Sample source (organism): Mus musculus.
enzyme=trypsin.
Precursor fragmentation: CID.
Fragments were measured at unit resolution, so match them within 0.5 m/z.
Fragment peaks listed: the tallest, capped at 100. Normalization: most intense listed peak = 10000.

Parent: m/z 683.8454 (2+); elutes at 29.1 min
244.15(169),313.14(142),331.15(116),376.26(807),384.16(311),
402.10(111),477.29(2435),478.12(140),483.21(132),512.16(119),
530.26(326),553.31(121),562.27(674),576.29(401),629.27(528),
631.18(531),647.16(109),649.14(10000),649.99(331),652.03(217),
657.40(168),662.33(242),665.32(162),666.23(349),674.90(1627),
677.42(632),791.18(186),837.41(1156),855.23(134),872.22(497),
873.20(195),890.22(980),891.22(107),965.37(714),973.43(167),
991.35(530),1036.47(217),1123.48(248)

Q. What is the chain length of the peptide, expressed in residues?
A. Number of residues: 10.

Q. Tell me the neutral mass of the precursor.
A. First m/z − 1.00728, then × 2: 1365.676 Da.

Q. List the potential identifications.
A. DQSAQC(cam)TVTK(tmt)
Confidence: 99%

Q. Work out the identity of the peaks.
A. 376.26 (y(1)), 384.16 (b(4)-H2O), 402.10 (b(4)), 477.29 (y(2)), 478.12 (y(2) iso1), 512.16 (b(5)-H2O), 530.26 (b(5)), 562.27 (y(8)^2+), 576.29 (y(3)), 674.90 (precursor-H2O^2+), 677.42 (y(4)), 837.41 (y(5)), 872.22 (b(8)-H2O), 890.22 (b(8)), 891.22 (b(8) iso1), 965.37 (y(6)), 991.35 (b(9)), 1036.47 (y(7)), 1123.48 (y(8))

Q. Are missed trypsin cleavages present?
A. No.

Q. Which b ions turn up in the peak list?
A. b4, b5, b8 and b9.

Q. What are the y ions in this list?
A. y1, y2, y3, y4, y5, y6, y7 and y8.

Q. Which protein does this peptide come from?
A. E3 ubiquitin-protein ligase HUWE1 (Huwe1, Q7TMY8), residues 2716 to 2725.